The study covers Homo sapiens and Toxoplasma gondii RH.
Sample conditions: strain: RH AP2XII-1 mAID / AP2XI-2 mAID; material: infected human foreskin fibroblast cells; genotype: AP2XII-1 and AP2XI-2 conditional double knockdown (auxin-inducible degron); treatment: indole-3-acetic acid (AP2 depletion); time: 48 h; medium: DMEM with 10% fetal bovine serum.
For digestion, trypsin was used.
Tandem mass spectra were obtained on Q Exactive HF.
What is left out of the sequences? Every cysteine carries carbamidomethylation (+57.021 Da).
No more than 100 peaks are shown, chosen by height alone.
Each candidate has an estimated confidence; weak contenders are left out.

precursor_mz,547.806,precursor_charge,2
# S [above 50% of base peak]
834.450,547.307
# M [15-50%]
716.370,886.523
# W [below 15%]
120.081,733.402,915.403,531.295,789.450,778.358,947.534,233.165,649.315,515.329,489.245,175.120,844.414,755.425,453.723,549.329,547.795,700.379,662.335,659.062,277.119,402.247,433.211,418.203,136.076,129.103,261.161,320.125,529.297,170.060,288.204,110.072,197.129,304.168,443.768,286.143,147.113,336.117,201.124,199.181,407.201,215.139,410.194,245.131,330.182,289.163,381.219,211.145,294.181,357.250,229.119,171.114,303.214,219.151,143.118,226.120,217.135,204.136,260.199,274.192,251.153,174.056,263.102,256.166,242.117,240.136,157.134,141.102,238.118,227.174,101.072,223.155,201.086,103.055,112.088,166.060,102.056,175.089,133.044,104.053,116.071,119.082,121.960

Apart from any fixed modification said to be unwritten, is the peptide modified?
Yes, the peptide bears dioxidation on W4.

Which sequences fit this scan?
FLTW[Dioxidation]ILNR (prob. 0.90)

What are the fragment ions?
{"112.09": "imm R-NH3", "120.08": "imm F", "175.12": "y1", "197.13": "int. LT-H2O", "199.18": "int. IL-CO", "215.14": "int. LT", "227.17": "int. IL", "233.17": "a2", "261.16": "b2", "289.16": "y2", "320.13": "int. TW[Dioxidation]", "402.25": "y3", "433.21": "int. LTW[Dioxidation]", "515.33": "y4", "716.37": "y5-NH3", "733.40": "y5", "834.45": "y6", "947.53": "y7"}

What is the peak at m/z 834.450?
The ion observed at m/z 834.450 is y6. It represents the last 6 residues (TWILNR), charge 1+.

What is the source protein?
Asparagine--tRNA ligase, cytoplasmic (NARS1, O43776, Homo sapiens), residues 523 to 530.

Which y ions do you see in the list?
y1, y2, y3, y4, y5, y6 and y7.